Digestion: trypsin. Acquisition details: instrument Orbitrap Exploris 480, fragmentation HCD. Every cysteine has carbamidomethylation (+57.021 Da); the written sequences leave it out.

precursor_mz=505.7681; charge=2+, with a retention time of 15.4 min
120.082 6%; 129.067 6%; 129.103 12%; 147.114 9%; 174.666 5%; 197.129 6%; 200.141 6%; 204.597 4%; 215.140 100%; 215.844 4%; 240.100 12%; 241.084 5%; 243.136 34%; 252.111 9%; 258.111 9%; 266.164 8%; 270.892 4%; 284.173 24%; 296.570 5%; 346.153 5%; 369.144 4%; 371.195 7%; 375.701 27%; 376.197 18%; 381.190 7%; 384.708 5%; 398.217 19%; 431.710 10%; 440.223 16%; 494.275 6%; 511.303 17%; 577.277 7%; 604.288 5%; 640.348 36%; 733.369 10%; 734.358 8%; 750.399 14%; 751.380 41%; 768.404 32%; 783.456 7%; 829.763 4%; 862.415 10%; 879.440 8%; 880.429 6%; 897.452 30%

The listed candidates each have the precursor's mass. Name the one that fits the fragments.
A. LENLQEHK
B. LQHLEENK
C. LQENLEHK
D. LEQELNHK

Candidate D.

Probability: 99%
Matched peaks: 129.103: y1-H2O, 147.114: y1, 215.140: a2, 240.100: internal EQ-H2O, 243.136: b2, 252.111: internal NH, 258.111: internal EQ, 266.164: y2-H2O, 284.173: y2, 371.195: b3, 375.701: y6-H2O^2+, 376.197: y6-NH3^2+, 381.190: y3-NH3, 384.708: y6^2+, 398.217: y3, 440.223: y7-H2O^2+, 494.275: y4-NH3, 511.303: y4, 640.348: y5, 750.399: y6-H2O, 751.380: y6-NH3, 768.404: y6, 879.440: y7-H2O, 880.429: y7-NH3, 897.452: y7